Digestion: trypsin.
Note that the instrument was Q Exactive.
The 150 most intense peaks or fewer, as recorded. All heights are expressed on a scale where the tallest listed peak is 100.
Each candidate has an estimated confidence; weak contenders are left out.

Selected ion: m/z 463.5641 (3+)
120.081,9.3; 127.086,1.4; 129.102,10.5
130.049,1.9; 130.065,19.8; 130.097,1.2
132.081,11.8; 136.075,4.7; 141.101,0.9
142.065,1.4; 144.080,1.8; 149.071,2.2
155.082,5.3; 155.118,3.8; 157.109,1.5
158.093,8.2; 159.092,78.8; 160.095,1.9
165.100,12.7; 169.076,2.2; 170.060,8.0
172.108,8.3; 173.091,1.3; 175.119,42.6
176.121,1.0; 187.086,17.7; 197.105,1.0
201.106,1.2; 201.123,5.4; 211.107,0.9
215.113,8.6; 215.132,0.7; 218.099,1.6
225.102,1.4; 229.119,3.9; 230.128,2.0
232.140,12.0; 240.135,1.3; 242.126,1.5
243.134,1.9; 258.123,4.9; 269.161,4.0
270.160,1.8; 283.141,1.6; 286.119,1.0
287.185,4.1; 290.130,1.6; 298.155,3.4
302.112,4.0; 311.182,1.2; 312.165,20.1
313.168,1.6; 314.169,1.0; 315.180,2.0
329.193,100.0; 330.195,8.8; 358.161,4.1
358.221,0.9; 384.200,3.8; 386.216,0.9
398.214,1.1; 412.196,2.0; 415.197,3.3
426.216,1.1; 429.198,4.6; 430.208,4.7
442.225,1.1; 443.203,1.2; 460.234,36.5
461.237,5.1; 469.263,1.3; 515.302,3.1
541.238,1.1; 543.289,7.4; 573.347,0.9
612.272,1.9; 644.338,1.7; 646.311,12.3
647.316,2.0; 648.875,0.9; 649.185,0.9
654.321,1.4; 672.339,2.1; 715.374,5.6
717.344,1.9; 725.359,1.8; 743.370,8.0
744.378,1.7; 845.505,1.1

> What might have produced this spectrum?
KWDLEAWMPGR
Certainty: 99%

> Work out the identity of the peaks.
y1 at 175.12 | y2 at 232.14 | y3 at 329.19 | y3++ at 165.10 | y4 at 460.23 | y5 at 646.31 | y6 at 717.34 | b2 at 315.18 | b2++ at 158.09 | b3 at 430.21 | b4 at 543.29 | b5 at 672.34 | b6 at 743.37 | y1-H2O at 157.11 | y2-NH3 at 215.11 | y3-H2O at 311.18 | y3-NH3 at 312.17 | y4-H2O at 442.23 | y4-NH3 at 443.20 | b2-NH3 at 298.16 | b3-H2O at 412.20 | b5-H2O at 654.32 | b6-H2O at 725.36 | a2 at 287.19 | a5 at 644.34 | a6 at 715.37 | PG-CO internal at 127.09 | PG internal at 155.08 | DL-CO internal at 201.12 | DL internal at 229.12 | AW-CO internal at 230.13 | LE internal at 243.13 | AW internal at 258.12 | MPG internal at 286.12 | WD internal at 302.11 | LEA internal at 314.17 | DLE internal at 358.16 | WDL internal at 415.20 | DLEA internal at 429.20 | Imm-W at 159.09 | Imm-W M+1 at 160.10 | y1 M+1 at 176.12 | y3-NH3 M+1 at 313.17 | y3 M+1 at 330.20 | y4 M+1 at 461.24 | y5 M+1 at 647.32 | b6 M+1 at 744.38

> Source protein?
Serine--tRNA ligase (serS, Q73KB2), residues 332 to 342.

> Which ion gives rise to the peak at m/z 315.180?
Assignment for m/z 315.180: b2, i.e. the first 2 residues (KW), charge 1+.